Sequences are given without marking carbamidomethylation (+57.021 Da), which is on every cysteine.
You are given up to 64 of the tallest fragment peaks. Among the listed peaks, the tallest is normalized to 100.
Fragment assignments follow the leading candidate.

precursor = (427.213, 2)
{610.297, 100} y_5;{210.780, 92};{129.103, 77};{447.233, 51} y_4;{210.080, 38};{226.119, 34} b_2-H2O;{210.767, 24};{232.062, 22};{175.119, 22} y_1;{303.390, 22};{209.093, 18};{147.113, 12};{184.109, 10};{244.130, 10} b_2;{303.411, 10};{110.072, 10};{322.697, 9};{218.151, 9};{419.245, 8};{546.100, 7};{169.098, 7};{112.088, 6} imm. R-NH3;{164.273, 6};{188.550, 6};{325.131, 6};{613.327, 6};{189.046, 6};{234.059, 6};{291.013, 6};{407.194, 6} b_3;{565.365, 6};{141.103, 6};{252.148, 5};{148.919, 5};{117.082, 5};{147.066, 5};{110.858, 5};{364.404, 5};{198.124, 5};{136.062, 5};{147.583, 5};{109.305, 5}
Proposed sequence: DKYGSQR [more likely than not]
Observed mass: 852.411 Da

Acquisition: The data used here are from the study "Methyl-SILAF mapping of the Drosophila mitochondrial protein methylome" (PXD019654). Organism: Drosophila melanogaster. Enzyme: trypsin. Precursors were fragmented using HCD.